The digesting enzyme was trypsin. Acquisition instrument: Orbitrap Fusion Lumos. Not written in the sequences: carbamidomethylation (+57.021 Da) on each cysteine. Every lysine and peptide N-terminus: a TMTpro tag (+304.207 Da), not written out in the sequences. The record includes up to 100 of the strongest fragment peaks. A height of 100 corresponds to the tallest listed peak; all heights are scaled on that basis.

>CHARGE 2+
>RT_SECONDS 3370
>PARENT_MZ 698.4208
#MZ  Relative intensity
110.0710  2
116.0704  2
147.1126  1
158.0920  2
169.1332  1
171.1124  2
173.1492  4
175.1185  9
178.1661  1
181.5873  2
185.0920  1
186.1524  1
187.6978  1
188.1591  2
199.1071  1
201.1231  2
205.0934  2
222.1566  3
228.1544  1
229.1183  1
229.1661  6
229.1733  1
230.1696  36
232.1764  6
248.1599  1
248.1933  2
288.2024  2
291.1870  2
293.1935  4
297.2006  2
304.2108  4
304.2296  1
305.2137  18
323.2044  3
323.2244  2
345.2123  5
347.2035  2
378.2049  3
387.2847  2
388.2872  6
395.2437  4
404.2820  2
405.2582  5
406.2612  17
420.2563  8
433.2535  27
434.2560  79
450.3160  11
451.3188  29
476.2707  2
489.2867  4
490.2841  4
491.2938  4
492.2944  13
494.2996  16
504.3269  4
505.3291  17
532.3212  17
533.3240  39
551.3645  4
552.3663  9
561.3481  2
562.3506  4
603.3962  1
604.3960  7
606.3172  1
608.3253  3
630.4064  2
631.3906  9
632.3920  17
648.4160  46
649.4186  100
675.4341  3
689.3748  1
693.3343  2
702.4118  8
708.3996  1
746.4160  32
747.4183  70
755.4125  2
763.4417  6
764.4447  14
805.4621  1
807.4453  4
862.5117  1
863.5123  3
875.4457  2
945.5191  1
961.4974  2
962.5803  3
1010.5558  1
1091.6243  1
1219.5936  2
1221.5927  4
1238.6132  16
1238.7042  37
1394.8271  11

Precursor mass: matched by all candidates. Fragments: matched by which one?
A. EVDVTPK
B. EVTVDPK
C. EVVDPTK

Option C: EVVDPTK. The counts of b and y ions that match are 8 for A, 6 for B and 11 for C.

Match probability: 0.99
Identified fragments: 171.1124 internal PT-CO, 199.1071 internal PT, 305.2137 intact tag, 406.2612 a1, 434.2560 b1, 451.3188 y1, 505.3291 a2, 533.3240 b2, 552.3663 y2, 604.3960 a3, 632.3920 b3, 649.4186 y3, 747.4183 b4, 764.4447 y4, 863.5123 y5, 945.5191 b6, 962.5803 y6